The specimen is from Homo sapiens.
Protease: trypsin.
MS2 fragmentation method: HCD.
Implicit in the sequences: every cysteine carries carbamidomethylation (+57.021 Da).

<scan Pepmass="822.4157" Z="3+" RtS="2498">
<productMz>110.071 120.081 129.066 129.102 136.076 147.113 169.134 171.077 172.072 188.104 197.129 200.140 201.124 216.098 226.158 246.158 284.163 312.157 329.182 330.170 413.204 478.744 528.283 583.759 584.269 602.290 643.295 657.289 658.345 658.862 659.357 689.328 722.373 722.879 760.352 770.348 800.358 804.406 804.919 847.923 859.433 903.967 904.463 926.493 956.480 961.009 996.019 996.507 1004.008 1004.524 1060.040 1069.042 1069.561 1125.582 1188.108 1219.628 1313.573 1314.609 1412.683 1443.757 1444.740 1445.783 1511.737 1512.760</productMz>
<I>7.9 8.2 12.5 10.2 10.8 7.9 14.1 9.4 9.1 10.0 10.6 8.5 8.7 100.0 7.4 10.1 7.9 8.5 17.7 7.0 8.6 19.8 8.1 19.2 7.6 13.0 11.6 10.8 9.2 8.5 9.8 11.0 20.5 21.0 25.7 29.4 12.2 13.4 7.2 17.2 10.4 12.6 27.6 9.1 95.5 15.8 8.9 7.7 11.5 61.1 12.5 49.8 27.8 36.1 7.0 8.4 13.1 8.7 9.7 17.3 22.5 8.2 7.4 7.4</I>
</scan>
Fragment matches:
* 216.098 = b2+
* 1004.524 = y17++
* 1069.042 = y18++
* 1125.582 = y19++
* 904.463 = y15++
* 1444.740 = y12+
* 722.879 = y12++
* 329.182 = b3+
* 847.923 = y14++
* 961.009 = y16++
* 804.406 = y13++
* 1060.040 = y18-H2O++
* 136.076 = Y immonium
* 129.102 = y1-H2O+
* 188.104 = a2+
* 658.345 = b6+
* 996.019 = y17-NH3++
* 201.124 = internal SI
* 312.157 = b3-NH3+
* 120.081 = F immonium
* 110.071 = H immonium
* 147.113 = y1+
* 226.158 = internal PK
* 330.170 = internal LES
Leading candidate: TNLESILSYPKDFTCVHQ[+0.9840]ALK, 90%
PTMs: deamidation on Q18 | Monoisotopic mass: 2464.2308 Da | Mass error: -2.2 ppm | Explained intensity: 47% | Cleavages seen: 9 of 20 | Neutral mass: 2464.225 Da | Order not shown by the fragments: T1-N2, P10-L20